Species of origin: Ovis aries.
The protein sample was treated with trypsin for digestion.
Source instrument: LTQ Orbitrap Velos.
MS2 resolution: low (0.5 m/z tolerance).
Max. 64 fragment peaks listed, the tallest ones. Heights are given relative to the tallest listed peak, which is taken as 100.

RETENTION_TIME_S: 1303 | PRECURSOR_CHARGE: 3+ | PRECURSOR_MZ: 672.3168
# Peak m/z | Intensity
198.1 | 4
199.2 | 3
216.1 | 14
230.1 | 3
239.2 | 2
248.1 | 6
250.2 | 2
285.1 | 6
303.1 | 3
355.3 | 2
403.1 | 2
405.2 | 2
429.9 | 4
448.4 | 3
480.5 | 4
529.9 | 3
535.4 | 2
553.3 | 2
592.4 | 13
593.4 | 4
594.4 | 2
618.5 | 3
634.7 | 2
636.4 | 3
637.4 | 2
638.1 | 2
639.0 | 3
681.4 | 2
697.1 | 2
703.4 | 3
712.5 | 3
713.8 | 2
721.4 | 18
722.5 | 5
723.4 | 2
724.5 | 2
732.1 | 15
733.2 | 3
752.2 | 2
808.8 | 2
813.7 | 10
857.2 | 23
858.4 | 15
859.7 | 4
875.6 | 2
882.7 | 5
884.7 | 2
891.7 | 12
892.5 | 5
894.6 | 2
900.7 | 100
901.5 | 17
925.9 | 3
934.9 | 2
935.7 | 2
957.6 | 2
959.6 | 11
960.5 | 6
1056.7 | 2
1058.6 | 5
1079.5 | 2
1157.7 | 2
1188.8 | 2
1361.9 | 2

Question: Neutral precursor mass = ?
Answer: It comes to 2013.929 Da, via (m/z − 1.00728) × 3.

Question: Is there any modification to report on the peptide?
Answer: Yes, this peptide has propionamide on C7.

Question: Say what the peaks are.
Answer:
248.1 y2 +TK
448.4 y4 +TV
592.4 y6 +GS
721.4 y7 +E
429.9 y8++ +H
959.6 y9 +T
480.5 y9++
1058.6 y10 +V
529.9 y10++
681.4 y12++ +C(pam)E
813.7 y14++ +YT
857.2 y15++ +S
900.7 y16++ +S
216.1 b2 +SK
303.1 b3 +S
553.3 b5 +SY
1056.7 b9
1157.7 b10 +T
712.5 b12++ +HE
884.7 b16++
934.9 b17++ +T
230.1 y2-H2O
198.1 b2-H2O
285.1 b3-H2O
636.4 b6-H2O
732.1 y13++ or b13-H2O++
891.7 y16-H2O++ or y16-NH3++
593.4 y6 13C
722.5 y7 13C
960.5 y9 13C

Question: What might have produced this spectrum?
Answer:
  SKSSYTC(pam)EVTHEGSTVTK [90%]

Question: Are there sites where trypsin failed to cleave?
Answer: Count: 1. Location: after K2.